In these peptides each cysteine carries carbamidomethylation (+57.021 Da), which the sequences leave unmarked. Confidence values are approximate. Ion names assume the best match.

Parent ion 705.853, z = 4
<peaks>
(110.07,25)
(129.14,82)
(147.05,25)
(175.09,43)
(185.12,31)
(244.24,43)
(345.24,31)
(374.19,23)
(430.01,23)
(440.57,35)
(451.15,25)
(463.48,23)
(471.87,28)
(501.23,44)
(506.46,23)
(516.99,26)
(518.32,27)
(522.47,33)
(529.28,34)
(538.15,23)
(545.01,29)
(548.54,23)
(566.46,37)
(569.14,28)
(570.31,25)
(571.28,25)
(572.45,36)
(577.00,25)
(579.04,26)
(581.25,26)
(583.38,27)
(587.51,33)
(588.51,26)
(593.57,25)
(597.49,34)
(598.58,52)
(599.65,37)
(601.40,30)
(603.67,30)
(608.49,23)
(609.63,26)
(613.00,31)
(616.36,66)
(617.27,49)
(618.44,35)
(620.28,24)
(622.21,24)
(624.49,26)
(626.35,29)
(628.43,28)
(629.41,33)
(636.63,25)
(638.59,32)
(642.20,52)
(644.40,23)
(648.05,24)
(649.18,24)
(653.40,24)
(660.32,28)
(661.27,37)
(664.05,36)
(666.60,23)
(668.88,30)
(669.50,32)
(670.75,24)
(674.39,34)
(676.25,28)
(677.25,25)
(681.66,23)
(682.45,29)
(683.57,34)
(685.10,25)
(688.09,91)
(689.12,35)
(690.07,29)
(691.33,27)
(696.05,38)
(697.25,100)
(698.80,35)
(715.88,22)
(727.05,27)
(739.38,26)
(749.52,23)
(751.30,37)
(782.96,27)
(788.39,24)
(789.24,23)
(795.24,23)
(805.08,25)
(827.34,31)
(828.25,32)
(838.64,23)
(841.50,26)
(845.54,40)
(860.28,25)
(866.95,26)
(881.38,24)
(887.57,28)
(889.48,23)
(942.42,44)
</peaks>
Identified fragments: 147.05 is y1 | 345.24 is y3 | 529.28 is y5 | 788.39 is y8 | 845.54 is y9 | 942.42 is y10 | 887.57 is b8 | 129.14 is y1-18 or b2^2 | 616.36 is y6 or b5
Interpretation: KKVPYLASSPSTSDGGTDSPGTASPSPTK - 90%
Explained intensity: 12%
Backbone bonds with an ion: 7 of 28
Protein: BTB/POZ domain-containing protein KCTD3 (Kctd3, Q8BFX3)
Protein positions: 768-796
Species: Mus musculus

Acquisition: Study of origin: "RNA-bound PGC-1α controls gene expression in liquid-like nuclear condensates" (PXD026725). The biological material was derived from Mus musculus. Protease for the digest: trypsin. Low-resolution MS/MS; allow 0.5 m/z on fragment masses.